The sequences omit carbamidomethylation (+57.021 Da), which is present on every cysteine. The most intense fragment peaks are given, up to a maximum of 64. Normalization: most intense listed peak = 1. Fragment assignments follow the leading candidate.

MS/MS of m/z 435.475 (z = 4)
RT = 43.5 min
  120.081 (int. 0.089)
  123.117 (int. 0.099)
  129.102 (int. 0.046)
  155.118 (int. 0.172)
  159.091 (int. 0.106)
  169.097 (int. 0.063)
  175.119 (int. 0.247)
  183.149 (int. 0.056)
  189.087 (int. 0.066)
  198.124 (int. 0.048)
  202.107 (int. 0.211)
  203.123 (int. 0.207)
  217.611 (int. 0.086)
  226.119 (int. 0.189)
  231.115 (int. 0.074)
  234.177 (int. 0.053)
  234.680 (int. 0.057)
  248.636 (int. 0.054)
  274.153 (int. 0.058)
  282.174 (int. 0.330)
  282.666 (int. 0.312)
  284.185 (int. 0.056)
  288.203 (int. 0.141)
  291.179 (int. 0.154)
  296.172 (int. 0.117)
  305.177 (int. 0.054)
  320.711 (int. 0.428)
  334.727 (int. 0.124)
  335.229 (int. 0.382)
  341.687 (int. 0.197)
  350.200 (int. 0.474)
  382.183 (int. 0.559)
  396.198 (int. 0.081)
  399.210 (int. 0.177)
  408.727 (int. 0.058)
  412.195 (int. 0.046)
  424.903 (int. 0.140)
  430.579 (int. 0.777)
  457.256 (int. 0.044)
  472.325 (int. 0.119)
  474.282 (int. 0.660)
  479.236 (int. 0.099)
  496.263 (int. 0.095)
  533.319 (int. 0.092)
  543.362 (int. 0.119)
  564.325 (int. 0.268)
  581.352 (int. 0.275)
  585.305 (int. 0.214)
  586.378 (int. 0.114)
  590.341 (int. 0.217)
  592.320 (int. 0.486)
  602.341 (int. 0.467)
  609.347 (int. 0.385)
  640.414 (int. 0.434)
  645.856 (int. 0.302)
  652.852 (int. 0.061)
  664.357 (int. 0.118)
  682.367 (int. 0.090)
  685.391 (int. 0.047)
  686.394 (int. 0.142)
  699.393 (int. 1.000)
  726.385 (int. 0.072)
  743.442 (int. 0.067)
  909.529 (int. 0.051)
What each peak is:
120.081,Imm-F
129.102,y1-H2O+
382.183,b7++
652.852,y11++
726.385,y12++
Interpretation: ASEFATRDYTIHLSK, probability 60%
Observed mass: 1737.871 Da

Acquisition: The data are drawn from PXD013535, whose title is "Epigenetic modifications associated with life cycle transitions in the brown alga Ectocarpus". Source species: Ectocarpus siliculosus. Sample conditions: strain: Ec32; material: histones from isolated nuclei; extract: acid-extracted histones, SDS-PAGE gel band, protease digest. Digest: trypsin. MS/MS on Q Exactive HF-X, fragmentation by HCD.